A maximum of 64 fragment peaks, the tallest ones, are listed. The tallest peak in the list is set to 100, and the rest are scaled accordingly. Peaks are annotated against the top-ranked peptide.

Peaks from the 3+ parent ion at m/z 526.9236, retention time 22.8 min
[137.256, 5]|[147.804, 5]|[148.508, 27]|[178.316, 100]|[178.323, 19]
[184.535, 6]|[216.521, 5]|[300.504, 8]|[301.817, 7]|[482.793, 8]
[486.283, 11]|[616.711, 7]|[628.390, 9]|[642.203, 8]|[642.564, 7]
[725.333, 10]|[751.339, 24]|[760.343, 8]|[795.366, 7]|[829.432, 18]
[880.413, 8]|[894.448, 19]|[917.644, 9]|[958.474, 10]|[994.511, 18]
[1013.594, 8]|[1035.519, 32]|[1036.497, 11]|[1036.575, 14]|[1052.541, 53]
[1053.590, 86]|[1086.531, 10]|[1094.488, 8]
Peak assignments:
751.339 → z6
1094.488 → z9
486.283 → c4
829.432 → c7
958.474 → c8
1086.531 → c9
Best hit: LFAHTQNEQEYAK
Estimated probability: 90%
PTMs: none
Molecular formula: C70H103N19O23
Theoretical neutral mass: 1577.7474 Da
Share of listed intensity explained: 14%
Backbone bonds with an ion: 4 of 12
Measured neutral mass: 1577.749 Da
Order not fixed by the main ion series: L1-H4, T5-N7, E10-K13

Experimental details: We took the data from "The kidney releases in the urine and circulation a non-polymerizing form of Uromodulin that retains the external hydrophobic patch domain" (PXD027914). Recorded for this sample: organism: Homo sapiens; method: Orbitrap Fusion Lumos, trypsin digest, EThcD. The sample was digested using trypsin. Fragmented using EThcD.